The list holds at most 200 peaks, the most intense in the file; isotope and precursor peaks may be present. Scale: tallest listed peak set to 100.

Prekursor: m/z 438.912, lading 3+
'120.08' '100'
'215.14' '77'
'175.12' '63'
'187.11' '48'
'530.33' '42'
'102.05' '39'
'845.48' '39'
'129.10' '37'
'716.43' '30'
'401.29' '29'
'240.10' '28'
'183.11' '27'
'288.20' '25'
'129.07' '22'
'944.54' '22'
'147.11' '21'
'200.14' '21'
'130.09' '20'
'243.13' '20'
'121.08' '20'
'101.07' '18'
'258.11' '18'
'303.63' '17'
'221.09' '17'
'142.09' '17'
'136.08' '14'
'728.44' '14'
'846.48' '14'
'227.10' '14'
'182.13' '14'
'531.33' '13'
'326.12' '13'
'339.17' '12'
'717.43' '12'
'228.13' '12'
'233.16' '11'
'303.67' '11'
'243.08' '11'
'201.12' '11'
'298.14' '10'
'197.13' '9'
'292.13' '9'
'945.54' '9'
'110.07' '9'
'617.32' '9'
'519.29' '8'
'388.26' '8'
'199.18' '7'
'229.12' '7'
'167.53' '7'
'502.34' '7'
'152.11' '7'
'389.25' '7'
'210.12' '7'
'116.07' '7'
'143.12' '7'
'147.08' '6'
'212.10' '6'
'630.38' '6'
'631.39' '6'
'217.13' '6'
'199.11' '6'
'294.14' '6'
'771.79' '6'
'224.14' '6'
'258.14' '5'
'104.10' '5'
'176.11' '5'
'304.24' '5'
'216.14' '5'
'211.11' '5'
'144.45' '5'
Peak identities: y1 at 175.12 | y2 at 288.20 | y3 at 401.29 | y4 at 530.33 | y5 at 716.43 | y6 at 845.48 | y7 at 944.54 | b2 at 243.13 | a2 at 215.14 | immonium Q at 101.07 | immonium E at 102.05 | a2 13C at 216.14 | y4 13C at 531.33 | y5 13C at 717.43 | y6 13C at 846.48 | y7 13C at 945.54
Interpretation: LEQVEK[+58.0055]ELLR, probability 0.75
Precursor neutral mass: 1313.714 Da

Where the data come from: Species in the dataset: Caenorhabditis elegans and Homo sapiens. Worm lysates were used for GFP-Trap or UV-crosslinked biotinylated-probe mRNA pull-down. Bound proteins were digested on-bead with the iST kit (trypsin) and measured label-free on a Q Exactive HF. Digestion enzyme: trypsin. Instrument: Q Exactive HF; fragmentation: HCD.